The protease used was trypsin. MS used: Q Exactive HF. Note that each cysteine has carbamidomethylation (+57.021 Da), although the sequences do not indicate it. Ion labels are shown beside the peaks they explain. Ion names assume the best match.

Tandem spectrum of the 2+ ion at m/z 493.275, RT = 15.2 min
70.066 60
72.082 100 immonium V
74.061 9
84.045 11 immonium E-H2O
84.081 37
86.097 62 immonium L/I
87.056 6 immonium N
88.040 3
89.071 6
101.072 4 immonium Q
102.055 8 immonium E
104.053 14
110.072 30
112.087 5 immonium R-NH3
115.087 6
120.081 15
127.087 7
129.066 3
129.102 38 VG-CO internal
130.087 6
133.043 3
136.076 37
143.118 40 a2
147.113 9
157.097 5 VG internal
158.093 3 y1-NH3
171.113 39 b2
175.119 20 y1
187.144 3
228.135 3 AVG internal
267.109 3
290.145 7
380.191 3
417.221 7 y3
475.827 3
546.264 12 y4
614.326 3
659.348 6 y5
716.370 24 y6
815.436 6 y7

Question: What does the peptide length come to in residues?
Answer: A total of 9 residues.

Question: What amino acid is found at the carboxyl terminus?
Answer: Arginine [R].

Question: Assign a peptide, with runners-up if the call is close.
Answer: VAVGLEQNR [very strong]

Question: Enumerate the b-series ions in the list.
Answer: b2.

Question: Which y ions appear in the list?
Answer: y1, y3, y4, y5, y6 and y7.

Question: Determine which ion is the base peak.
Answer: m/z 72.082 = immonium V; the immonium ion of valine.